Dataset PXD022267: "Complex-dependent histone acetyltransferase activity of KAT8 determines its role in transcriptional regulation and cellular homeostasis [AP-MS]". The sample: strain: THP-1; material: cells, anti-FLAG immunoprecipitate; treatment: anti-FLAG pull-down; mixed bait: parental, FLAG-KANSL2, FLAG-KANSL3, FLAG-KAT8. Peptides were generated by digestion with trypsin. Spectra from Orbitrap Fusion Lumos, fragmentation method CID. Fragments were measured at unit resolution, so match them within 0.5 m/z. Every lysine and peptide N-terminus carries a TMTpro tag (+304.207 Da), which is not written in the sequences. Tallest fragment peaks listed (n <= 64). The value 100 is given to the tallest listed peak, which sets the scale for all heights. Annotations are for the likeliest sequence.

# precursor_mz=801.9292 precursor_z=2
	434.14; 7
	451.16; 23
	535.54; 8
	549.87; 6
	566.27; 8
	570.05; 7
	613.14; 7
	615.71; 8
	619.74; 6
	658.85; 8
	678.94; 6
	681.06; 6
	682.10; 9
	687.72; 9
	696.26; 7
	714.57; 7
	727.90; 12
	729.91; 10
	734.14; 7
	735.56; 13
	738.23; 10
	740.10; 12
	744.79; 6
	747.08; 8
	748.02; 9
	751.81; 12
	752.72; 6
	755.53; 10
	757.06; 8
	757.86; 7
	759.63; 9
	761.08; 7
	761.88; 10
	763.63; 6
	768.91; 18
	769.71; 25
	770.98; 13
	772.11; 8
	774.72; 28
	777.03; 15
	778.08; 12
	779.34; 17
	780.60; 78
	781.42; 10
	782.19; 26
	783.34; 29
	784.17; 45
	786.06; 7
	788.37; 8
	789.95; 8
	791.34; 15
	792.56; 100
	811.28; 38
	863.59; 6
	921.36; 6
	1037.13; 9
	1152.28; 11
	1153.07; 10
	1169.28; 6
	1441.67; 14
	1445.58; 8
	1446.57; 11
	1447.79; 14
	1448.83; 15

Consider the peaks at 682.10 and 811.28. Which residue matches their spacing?
The spacing of 129.18 matches glutamate (E), whose residue mass is 129.04.

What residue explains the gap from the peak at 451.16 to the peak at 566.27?
With a residue mass of 115.03, aspartate (D) matches the gap of 115.11.

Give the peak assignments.
451.16 (y_1); 566.27 (y_2); 921.36 (y_5); 682.10 (b_3); 811.28 (b_4); 1152.28 (b_7); 783.34 (a_4)

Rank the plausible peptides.
ETFEPEDK
Confidence: confident, 98%

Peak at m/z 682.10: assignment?
m/z 682.10 represents b_3, namely the first 3 residues (ETF), charge 1+.

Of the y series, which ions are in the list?
y1, y2 and y5.

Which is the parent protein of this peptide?
DNA-directed RNA polymerase I subunit RPA34 (POLR1G, O15446), residues 260 to 267.

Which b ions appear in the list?
b3, b4 and b7.